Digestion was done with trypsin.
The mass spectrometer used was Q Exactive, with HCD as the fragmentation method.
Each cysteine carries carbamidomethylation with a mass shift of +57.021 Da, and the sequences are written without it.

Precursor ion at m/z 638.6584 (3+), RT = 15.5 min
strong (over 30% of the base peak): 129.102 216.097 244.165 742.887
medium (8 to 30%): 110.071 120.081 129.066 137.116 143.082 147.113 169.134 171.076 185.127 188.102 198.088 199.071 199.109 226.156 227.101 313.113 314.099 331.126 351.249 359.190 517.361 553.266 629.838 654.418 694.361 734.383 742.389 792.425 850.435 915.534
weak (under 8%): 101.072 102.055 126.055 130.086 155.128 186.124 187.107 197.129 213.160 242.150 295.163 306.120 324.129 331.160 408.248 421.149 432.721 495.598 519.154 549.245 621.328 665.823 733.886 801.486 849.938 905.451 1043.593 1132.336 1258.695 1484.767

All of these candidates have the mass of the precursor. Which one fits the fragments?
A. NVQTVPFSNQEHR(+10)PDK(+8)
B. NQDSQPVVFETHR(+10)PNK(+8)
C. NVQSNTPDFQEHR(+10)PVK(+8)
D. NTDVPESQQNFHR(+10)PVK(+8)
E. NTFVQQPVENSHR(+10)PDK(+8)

Answer: D (NTDVPESQQNFHR(+10)PVK(+8)). The b and y ions that match come to 1 for A, 1 for B, 4 for C, 16 for D and 3 for E.

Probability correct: 99%
Peak labels: {"y1": 155.128, "y3": 351.249, "y4": 517.361, "y5": 654.418, "y6": 801.486, "y7": 915.534, "y8": 1043.593, "y10": 1258.695, "y10(2+)": 629.838, "y11(2+)": 694.361, "y12": 1484.767, "y12(2+)": 742.887, "y13(2+)": 792.425, "y14(2+)": 849.938, "b2": 216.097, "b3": 331.126, "y1-H2O": 137.116, "y10-NH3(2+)": 621.328, "y12-H2O(2+)": 733.886, "y12-NH3(2+)": 734.383, "b2-H2O": 198.088, "b2-NH3": 199.071, "b3-H2O": 313.113, "b3-NH3": 314.099, "a2": 188.102, "int VP-CO": 169.134, "int VP": 197.129, "int PE-CO": 199.109, "int PE": 227.101, "Q immonium": 101.072, "E immonium": 102.055, "H immonium": 110.071, "F immonium": 120.081, "y14(2+) 13C": 850.435}